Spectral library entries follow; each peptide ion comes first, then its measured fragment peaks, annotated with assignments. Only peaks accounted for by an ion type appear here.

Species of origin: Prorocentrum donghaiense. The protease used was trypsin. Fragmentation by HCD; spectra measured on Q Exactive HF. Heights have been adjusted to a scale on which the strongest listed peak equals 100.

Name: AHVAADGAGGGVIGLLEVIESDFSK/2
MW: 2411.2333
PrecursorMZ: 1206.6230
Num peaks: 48
110.071 10 imm H
120.080 3 imm F
129.102 6 y1-H2O
130.086 2 y1-NH3
147.113 5 y1
181.108 9 a2
209.103 100 b2
209.139 3 HV-CO internal
234.144 11 y2
237.134 3 HV internal
243.133 4 LE internal
290.161 6 b3-H2O
308.171 74 b3
379.208 28 b4
381.212 14 y3
422.249 5 a5
450.245 16 b5
496.240 6 y4
565.271 19 b6
583.270 17 y5
622.292 9 b7
665.333 6 a8
693.329 19 b8
712.313 17 y6
750.348 7 b9
807.376 5 b10
825.395 18 y7
864.393 9 b11
924.466 11 y8
963.463 15 b12
1053.507 9 y9
1076.546 11 b13
1133.563 4 b14
1166.592 8 y10
1246.656 5 b15
1279.687 3 y11
1336.694 16 y12
1359.733 3 b16
1449.772 9 y13
1587.857 4 b18
1605.878 2 y15
1662.900 4 y16
1701.912 2 y17-H2O
1719.908 8 y17
1790.949 2 y18
1963.017 3 y20
2034.039 3 y21
2105.080 5 y22
Est. probability: 0.99

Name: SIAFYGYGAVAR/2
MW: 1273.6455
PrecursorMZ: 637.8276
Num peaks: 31
101.071 7 GA-CO internal
112.087 2 imm R-NH3
120.081 38 imm F
129.066 2 GA internal
136.075 29 imm Y
143.117 4 AV-CO internal
157.133 2 IA-CO internal
171.113 4 AV internal
173.128 100 a2
175.118 20 y1
185.128 2 IA internal
191.118 17 AF-CO internal
201.123 65 b2
219.113 9 AF internal
228.134 3 GAV internal
229.128 2 y2-NH3
244.165 9 a3
246.155 4 y2
254.149 5 b3-H2O
272.160 41 b3
278.112 2 GYG internal
349.148 2 GYGA internal
382.176 2 AFY internal
391.234 2 a4
416.262 1 y4
419.228 2 b4
473.278 14 y5
693.366 56 y7
856.430 48 y8
1003.501 23 y9
1074.536 31 y10
Est. probability: 0.99